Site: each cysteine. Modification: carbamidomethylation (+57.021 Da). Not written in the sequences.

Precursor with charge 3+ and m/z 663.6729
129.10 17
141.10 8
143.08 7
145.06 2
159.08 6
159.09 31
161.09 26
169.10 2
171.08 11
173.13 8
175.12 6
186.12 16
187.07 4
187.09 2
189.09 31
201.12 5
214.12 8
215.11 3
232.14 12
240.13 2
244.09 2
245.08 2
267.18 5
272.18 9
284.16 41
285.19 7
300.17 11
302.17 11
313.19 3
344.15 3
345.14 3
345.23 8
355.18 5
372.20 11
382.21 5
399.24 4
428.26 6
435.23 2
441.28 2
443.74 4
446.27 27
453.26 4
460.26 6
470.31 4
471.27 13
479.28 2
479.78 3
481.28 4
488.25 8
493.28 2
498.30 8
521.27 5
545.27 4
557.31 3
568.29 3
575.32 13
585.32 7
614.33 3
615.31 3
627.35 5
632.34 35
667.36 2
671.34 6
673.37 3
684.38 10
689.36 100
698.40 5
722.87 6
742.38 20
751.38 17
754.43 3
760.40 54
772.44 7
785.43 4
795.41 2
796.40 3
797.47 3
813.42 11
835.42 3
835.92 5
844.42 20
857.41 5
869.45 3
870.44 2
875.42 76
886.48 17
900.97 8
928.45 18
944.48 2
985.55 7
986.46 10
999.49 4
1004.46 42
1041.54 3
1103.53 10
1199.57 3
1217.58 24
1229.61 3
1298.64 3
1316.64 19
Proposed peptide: TSLWGKVNVEDAGGETLGR
Probability correct: 99%
Modified residues: none
Formula: C85H137N25O30
Monoisotopic mass: 1987.9963 Da
Precursor mass error: +0.3 ppm
Intensity explained: 82%
Measured neutral mass: 1987.997 Da
Stretches of unproven order: none
Matched peaks: 175.12 y1, 232.14 y2, 345.23 y3, 446.27 y4, 575.32 y5, 632.34 y6, 689.36 y7, 760.40 y8, 875.42 y9, 1004.46 y10, 1103.53 y11, 1217.58 y12, 1316.64 y13, 722.87 y14++, 751.38 y15++, 844.42 y16++, 900.97 y17++, 944.48 y18++, 189.09 b2, 302.17 b3, 488.25 b4, 545.27 b5, 673.37 b6, 772.44 b7, 886.48 b8, 443.74 b8++, 985.55 b9, 493.28 b9++, 1229.61 b11, 615.31 b11++, 215.11 y2-NH3, 428.26 y4-H2O, 557.31 y5-H2O, 614.33 y6-H2O, 671.34 y7-H2O, 857.41 y9-H2O, 986.46 y10-H2O, 1199.57 y12-H2O, 1298.64 y13-H2O, 835.42 y16-H2O++, 835.92 y16-NH3++, 171.08 b2-H2O, 284.16 b3-H2O, 754.43 b7-H2O, 869.45 b8-NH3, 435.23 b8-NH3++, 870.44 b17-H2O++, 161.09 a2, 460.26 a4, 159.08 internal DA-CO, 173.13 internal SL-CO, 186.12 internal GK, 187.07 internal DA, 201.12 internal SL, 214.12 internal VN, 244.09 internal DAG, 245.08 internal ED, 272.18 internal LW-CO, 285.19 internal GKV, 300.17 internal LW, 313.19 internal VNV, 344.15 internal VED, 345.14 internal GGET, 372.20 internal WGK, 399.24 internal GKVN, 441.28 internal KVNV, 471.27 internal WGKV, 159.09 immonium W

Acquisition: The sample was prepared from Homo sapiens. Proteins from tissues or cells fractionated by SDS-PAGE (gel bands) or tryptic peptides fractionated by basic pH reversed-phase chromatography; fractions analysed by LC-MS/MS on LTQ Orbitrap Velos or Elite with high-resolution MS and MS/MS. Recorded for this sample: clinical group: histologically normal; time: fetal; material: liver; extract: basic reversed-phase peptide fractionation; method: basic reversed-phase fractionation, LTQ Orbitrap Elite; fraction: 11. Method used for fragmentation: HCD.